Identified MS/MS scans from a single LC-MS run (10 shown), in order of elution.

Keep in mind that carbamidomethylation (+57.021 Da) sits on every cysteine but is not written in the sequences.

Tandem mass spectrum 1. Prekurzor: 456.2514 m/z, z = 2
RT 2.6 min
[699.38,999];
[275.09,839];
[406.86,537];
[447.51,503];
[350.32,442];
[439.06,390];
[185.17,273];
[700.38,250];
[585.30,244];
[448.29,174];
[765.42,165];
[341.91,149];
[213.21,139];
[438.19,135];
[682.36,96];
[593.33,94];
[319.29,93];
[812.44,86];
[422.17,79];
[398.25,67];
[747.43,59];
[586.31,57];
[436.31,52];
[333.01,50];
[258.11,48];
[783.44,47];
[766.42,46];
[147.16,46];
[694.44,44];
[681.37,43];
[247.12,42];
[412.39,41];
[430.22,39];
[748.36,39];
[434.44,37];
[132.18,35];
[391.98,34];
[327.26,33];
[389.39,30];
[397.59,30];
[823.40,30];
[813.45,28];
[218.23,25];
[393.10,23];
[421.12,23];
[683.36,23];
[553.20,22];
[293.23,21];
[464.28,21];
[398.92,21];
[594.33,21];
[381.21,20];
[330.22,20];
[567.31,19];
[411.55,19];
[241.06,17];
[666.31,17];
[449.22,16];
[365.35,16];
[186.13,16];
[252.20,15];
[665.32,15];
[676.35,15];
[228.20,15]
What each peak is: 147.16 is y1 +K, 218.23 is y2 +A, 319.29 is y3 +T, 448.29 is y4 +E, 585.30 is y5 +H, 293.23 is y5++, 699.38 is y6 +N, 350.32 is y6++, 812.44 is y7 +L, 406.86 is y7++, 213.21 is b2 +VL, 327.26 is b3 +N, 464.28 is b4 +H, 593.33 is b5 +E, 694.44 is b6 +T, 765.42 is b7 +A, 430.22 is y4-H2O, 567.31 is y5-H2O, 681.37 is y6-H2O, 682.36 is y6-NH3, 676.35 is b6-H2O, 747.43 is b7-H2O, 185.17 is a2, 436.31 is a4, 447.51 is precursor-H2O++, 449.22 is y4 isotope, 586.31 is y5 isotope, 594.33 is b5 isotope, 683.36 is y6-NH3 isotope, 700.38 is y6 isotope, 766.42 is b7 isotope, 813.45 is y7 isotope
Sequence: VLNHETAK, almost certain

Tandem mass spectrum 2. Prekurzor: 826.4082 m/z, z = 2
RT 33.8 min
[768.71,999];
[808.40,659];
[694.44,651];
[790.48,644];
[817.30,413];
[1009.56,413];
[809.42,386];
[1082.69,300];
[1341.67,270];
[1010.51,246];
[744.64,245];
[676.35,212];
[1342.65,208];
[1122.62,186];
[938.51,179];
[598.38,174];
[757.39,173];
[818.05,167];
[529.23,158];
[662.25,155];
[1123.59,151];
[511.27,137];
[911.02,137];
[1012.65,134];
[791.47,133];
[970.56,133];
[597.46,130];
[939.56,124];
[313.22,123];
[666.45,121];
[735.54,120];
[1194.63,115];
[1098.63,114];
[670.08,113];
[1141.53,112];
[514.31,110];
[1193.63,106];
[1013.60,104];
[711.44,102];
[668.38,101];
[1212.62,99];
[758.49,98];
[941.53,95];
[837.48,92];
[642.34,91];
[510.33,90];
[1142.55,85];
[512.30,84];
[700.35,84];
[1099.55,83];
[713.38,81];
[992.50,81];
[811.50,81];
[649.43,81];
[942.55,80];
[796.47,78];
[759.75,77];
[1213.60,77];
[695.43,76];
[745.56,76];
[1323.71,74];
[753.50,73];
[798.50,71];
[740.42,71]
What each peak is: 837.48 is y6, 938.51 is y7 +T, 1009.56 is y8 +A, 1122.62 is y9 +I, 1193.63 is y10 +A, 597.46 is y10++, 711.44 is y12++ +VE, 768.71 is y14++ +GG, 529.23 is b6, 642.34 is b7 +I, 713.38 is b8 +A, 970.56 is b10 +TR, 1098.63 is b11 +Q, 1212.62 is b12 +N, 1341.67 is b13 +E, 735.54 is b14++ +K, 992.50 is y8-NH3, 511.27 is b6-H2O, 796.47 is b9-H2O, 1194.63 is b12-H2O, 1323.71 is b13-H2O, 817.30 is precursor-H2O++, 939.56 is y7 isotope, 1010.51 is y8 isotope, 1099.55 is b11 isotope, 1123.59 is y9 isotope, 1213.60 is b12 isotope, 1342.65 is b13 isotope
Sequence: DGGVEAIATRQNEKY with an M+1 precursor, almost certain

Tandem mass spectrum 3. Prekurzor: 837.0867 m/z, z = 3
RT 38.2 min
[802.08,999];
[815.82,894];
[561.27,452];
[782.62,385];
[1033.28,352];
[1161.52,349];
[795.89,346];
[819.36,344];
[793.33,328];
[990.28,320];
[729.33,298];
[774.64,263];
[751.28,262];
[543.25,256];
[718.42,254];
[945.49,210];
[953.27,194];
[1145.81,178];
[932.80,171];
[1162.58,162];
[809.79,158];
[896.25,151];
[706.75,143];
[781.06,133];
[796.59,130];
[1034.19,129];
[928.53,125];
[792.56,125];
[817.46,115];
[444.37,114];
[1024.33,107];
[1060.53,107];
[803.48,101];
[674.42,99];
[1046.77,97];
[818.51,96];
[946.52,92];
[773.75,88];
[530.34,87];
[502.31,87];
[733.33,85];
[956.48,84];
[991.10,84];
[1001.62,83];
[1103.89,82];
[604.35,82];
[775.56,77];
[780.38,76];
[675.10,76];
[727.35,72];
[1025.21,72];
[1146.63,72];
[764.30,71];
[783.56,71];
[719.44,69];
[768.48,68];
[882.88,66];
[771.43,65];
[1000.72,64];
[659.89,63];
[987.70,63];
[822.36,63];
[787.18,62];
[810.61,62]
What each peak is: 444.37 is y4, 604.35 is y5 +C, 718.42 is y6 +N, 817.46 is y7 +V, 945.49 is y8 +Q, 1060.53 is y9 +D, 1161.52 is y10 +T, 819.36 is y14++, 882.88 is y15++ +K, 932.80 is y16++ +V, 990.28 is y17++ +D, 1046.77 is y18++ +I, 1103.89 is y19++ +N, 530.34 is b5, 1000.72 is b9, 674.42 is b12++ +M[+15.9949]TV, 782.62 is b14++ +TD, 896.25 is b16++ +QV, 953.27 is b17++ +N, 1033.28 is b18++ +C, 1145.81 is b20++ +PK, 802.08 is b21+++ +L, 928.53 is y8-NH3, 727.35 is b7-NH3, 502.31 is a5, 719.44 is y6 isotope, 946.52 is y8 isotope, 1162.58 is y10 isotope
Sequence: TSNNIDVKKM[+15.9949]TVTDQVNCPKLS with an M+1 precursor, almost certain

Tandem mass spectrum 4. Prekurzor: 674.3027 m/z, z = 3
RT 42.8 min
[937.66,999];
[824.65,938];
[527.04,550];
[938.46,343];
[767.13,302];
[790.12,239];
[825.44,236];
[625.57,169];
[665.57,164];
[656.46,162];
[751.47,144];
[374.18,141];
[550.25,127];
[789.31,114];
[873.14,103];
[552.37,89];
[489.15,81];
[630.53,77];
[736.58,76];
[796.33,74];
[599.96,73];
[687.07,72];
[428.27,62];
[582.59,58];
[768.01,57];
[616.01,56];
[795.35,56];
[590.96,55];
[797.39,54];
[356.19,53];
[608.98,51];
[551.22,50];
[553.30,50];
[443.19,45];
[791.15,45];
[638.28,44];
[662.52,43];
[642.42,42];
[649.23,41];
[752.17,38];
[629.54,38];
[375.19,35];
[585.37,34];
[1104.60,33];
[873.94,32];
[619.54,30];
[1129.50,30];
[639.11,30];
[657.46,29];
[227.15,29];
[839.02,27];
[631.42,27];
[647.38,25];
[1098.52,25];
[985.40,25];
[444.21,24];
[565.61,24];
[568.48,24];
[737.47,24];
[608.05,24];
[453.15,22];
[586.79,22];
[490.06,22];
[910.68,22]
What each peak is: 374.18 is y3 +PEE, 489.15 is y4 +D, 649.23 is y5 +C, 550.25 is b5, 647.38 is b6 +P, 687.07 is b12++, 767.13 is b13++ +C, 824.65 is b14++ +D, 873.14 is b15++ +P, 937.66 is b16++ +E, 625.57 is b16+++, 356.19 is y3-H2O, 375.19 is y3 isotope, 490.06 is y4 isotope, 551.22 is b5 isotope
Sequence: TVHPDPRTPEELCDPEE, almost certain

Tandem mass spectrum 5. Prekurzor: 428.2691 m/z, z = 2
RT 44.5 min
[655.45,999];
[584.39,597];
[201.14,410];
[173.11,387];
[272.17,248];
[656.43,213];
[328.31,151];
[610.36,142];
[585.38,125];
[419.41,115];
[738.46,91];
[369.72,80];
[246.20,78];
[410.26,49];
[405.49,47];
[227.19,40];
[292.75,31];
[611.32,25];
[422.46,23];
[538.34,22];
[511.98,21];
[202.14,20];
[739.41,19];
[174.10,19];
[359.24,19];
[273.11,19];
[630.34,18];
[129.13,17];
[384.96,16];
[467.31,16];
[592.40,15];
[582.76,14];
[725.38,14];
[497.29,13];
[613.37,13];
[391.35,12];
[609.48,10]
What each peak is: 246.20 is y2 +KV, 359.24 is y3 +I, 584.39 is y5 +PQ, 292.75 is y5++, 655.45 is y6 +A, 328.31 is y6++, 201.14 is b2 +SL, 272.17 is b3 +A, 497.29 is b5 +PQ, 610.36 is b6 +I, 738.46 is b7 +K, 369.72 is b7++, 173.11 is a2, 419.41 is precursor-H2O++, 585.38 is y5 isotope, 611.32 is b6 isotope, 656.43 is y6 isotope, 739.41 is b7 isotope
Sequence: SLAPQIKV, almost certain

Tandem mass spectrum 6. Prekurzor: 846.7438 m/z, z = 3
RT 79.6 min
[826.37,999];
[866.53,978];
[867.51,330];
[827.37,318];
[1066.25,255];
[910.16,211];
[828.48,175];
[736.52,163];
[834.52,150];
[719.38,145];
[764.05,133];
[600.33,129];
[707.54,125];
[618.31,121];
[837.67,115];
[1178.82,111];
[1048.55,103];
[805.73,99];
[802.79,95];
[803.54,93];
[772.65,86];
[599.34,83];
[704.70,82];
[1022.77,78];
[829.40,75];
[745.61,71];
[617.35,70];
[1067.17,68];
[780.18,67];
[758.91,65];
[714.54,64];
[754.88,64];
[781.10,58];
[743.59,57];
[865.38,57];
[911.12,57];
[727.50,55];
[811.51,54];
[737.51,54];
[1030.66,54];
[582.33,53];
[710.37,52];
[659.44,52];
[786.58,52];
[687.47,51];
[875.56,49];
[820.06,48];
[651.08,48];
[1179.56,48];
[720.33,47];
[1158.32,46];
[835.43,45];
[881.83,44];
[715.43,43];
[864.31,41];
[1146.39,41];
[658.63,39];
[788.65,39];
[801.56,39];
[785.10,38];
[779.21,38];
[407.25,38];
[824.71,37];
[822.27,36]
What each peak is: 407.25 is y3 +PQY, 719.38 is y6 +PKS, 834.52 is y7 +D, 1048.55 is y9 +DV, 659.44 is b6, 745.61 is b14++, 802.79 is b15++ +D, 910.16 is b17++ +VD, 1022.77 is b19++ +PK, 1066.25 is b20++ +S, 1178.82 is b22++ +PQ, 736.52 is b14-H2O++, 720.33 is y6 isotope, 835.43 is y7 isotope
Sequence: RNTGTEAPDYLATVDVDPKSPQY with an M+1 precursor, highly likely

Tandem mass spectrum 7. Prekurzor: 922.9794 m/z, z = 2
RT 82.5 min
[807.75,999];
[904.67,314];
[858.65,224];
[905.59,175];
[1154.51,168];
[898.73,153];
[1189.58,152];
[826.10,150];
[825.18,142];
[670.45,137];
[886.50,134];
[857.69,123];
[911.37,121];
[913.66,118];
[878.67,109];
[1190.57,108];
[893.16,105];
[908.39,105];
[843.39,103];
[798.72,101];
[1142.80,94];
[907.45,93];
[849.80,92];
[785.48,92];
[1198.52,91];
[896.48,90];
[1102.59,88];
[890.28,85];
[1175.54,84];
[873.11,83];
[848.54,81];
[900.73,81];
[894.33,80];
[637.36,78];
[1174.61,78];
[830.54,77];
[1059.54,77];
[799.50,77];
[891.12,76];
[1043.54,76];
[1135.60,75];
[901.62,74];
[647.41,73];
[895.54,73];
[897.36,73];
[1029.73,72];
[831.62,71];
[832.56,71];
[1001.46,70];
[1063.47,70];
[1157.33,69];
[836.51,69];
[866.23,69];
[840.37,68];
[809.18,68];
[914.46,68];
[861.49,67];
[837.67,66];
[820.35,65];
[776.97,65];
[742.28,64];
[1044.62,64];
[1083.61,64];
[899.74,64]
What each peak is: 670.45 is y6, 785.48 is y7 +D, 1001.46 is y9 +SE, 1102.59 is y10 +T, 1189.58 is y11 +S, 807.75 is y15++, 843.39 is b8, 1059.54 is b10 +SE, 1174.61 is b11 +D, 896.48 is y8-H2O, 637.36 is b6-H2O, 913.66 is precursor-H2O++, 1190.57 is y11 isotope
Sequence: MVPITISTSEDPNQAKL with an M+1 precursor, highly likely

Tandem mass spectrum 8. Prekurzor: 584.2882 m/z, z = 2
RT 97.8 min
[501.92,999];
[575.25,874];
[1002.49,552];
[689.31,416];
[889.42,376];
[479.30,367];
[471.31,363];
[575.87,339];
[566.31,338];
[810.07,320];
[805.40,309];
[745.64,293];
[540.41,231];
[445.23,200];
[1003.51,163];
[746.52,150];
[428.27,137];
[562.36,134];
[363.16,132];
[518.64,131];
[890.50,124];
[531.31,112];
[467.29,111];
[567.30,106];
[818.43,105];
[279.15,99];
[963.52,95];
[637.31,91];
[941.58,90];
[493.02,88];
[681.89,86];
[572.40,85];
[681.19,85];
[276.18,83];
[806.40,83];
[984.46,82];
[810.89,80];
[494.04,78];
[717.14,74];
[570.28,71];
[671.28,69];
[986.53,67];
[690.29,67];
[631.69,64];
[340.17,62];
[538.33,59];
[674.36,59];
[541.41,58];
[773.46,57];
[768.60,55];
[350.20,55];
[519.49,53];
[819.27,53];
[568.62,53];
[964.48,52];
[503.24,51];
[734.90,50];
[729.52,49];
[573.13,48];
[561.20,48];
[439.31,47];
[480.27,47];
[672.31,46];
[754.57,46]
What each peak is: 279.15 is y2 +LF, 350.20 is y3 +A, 479.30 is y4 +E, 637.31 is y6 +GT, 805.40 is y8 +PA, 276.18 is b2 +FQ, 363.16 is b3 +S, 531.31 is b5 +PA, 689.31 is b7 +GT, 818.43 is b8 +E, 889.42 is b9 +A, 1002.49 is b10 +L, 570.28 is b6-H2O, 671.28 is b7-H2O, 984.46 is b10-H2O, 503.24 is a5, 575.25 is precursor-H2O++, 480.27 is y4 isotope, 806.40 is y8 isotope, 819.27 is b8 isotope, 890.50 is b9 isotope
Sequence: FQSPAGTEALF, almost certain

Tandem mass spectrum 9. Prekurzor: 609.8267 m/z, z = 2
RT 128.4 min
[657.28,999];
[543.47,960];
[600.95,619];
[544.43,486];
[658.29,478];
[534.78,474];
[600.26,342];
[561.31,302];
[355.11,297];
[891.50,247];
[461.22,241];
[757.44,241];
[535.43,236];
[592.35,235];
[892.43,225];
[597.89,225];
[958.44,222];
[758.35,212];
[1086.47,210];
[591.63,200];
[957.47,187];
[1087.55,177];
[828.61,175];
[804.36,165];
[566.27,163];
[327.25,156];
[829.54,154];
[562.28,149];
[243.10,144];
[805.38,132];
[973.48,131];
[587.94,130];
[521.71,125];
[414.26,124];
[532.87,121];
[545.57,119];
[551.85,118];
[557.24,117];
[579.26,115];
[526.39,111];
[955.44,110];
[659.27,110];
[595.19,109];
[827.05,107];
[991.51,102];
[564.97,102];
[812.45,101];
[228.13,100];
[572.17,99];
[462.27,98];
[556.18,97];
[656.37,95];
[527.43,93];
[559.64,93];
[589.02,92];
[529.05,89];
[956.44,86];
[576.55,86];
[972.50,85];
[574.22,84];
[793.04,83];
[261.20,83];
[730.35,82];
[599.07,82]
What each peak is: 261.20 is y2 +EL, 461.22 is y4 +AE, 657.28 is y6 +PV, 804.36 is y7 +F, 891.50 is y8 +S, 228.13 is b2 +NI, 327.25 is b3 +V, 414.26 is b4 +S, 561.31 is b5 +F, 757.44 is b7 +PV, 957.47 is b9 +AE, 1086.47 is b10 +E, 243.10 is y2-H2O, 972.50 is y9-H2O, 600.26 is precursor-H2O++, 462.27 is y4 isotope, 562.28 is b5 isotope, 1087.55 is b10 isotope
Sequence: NIVSFPVAEEL with an M+1 precursor, almost certain

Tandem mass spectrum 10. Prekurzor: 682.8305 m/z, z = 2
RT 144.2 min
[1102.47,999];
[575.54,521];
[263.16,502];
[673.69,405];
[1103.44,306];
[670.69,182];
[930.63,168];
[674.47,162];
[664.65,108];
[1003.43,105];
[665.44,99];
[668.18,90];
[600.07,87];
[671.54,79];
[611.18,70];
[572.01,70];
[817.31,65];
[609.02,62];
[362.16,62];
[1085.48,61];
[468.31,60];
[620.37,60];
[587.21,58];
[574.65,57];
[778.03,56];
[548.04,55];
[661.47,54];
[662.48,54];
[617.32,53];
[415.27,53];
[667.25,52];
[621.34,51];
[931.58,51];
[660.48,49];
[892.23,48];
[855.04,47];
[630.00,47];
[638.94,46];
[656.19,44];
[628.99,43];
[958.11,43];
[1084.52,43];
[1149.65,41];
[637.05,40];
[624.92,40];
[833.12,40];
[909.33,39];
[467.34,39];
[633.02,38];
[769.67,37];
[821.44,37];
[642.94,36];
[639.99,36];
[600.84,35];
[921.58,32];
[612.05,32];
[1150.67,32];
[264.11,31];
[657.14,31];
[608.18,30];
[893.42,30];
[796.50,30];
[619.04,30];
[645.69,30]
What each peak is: 263.16 is y2 +PF, 362.16 is y3 +V, 587.21 is b5, 817.31 is b7 +TE, 1003.43 is b8 +W, 1102.47 is b9 +V, 1084.52 is b9-H2O, 1085.48 is b9-NH3, 673.69 is precursor-H2O++, 1103.44 is b9 isotope
Sequence: FEPVNTEWVPF, almost certain

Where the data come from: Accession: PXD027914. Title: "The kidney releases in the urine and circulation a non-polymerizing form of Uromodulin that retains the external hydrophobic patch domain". Biological source: Homo sapiens. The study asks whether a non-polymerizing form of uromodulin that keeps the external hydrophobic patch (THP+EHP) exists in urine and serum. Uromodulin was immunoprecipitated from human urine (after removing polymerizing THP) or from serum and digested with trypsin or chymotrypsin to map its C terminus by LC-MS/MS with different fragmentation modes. Sample conditions: method: Orbitrap Fusion Lumos, chymotrypsin digest, CID. The sample was digested using chymotrypsin. Ions fragmented via CID. Fragment m/z values are accurate only to about 0.5.